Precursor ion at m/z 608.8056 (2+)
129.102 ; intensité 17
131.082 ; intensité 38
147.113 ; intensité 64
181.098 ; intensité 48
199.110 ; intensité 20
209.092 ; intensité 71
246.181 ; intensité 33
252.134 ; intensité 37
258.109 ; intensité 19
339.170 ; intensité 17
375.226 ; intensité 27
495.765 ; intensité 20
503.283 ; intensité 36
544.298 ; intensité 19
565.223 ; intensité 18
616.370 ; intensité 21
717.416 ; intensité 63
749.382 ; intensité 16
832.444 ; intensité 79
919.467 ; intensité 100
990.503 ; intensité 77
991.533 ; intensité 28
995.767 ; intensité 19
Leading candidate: EPASDTLQEVK (99%)
Mods: none
Calculated mass: 1215.5983 Da
Precursor error: -1.4 ppm
Bond coverage: 9 of 10
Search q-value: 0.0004
Organism: Mus musculus
Termini: one end was not made by the enzyme
Residues whose order the peaks leave open: E1-P2
Identified fragments:
* 129.102 = y1-H2O
* 147.113 = y1
* 199.110 = a2
* 209.092 = b2-H2O
* 246.181 = y2
* 258.109 = int. QE
* 375.226 = y3
* 495.765 = y9^2+
* 503.283 = y4
* 616.370 = y5
* 717.416 = y6
* 832.444 = y7
* 919.467 = y8
* 990.503 = y9

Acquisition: Organism: Mus musculus. Peptides were produced with trypsin as the protease. Fragmentation: HCD; instrument: Orbitrap Exploris 480.